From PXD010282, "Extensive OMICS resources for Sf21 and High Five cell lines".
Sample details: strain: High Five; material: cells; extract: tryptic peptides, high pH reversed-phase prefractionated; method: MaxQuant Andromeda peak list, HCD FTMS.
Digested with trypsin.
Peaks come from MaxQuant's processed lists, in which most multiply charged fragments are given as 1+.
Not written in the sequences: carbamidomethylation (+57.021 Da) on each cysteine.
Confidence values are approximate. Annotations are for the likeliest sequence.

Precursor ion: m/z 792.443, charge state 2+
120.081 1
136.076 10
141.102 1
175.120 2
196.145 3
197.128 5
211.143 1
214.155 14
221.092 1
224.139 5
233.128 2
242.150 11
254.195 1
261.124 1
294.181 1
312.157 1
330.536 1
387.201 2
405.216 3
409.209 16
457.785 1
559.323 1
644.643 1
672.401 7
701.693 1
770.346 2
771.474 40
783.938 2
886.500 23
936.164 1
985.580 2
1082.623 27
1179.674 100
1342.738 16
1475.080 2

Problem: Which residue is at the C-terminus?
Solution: Arginine (R)

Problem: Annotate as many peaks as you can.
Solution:
m/z 175.120: y1
m/z 559.323: y5
m/z 672.401: y6
m/z 771.474: y7
m/z 886.500: y8
m/z 985.580: y9
m/z 1082.623: y10
m/z 1179.674: y11
m/z 1342.738: y12
m/z 242.150: b2
m/z 405.216: b3
m/z 224.139: b2-H2O
m/z 387.201: b3-H2O
m/z 214.155: a2
m/z 783.938: precursor-NH3²⁺
m/z 197.128: internal PV
m/z 211.143: internal LP
m/z 233.128: internal YP-CO
m/z 261.124: internal YP
m/z 294.181: internal PPV
m/z 312.157: internal PVN[Deamidated]
m/z 409.209: internal PPVN[Deamidated]
m/z 136.076: imm(Y)

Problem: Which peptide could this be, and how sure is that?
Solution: QIYPPVN[Deamidated]VLPSLSR - 99%

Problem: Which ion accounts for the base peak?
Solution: m/z 1179.674 represents y11, namely the last 11 residues (PPVNVLPSLSR), charge 1+.

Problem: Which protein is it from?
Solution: Vacuolar proton pump subunit B (LOC118270369, A0A9R0D6B8, Spodoptera frugiperda), residues 371 to 384 (not unique: other genes encoding it, 3).

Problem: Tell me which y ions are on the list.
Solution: y1, y5, y6, y7, y8, y9, y10, y11 and y12.

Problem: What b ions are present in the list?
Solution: b2 and b3.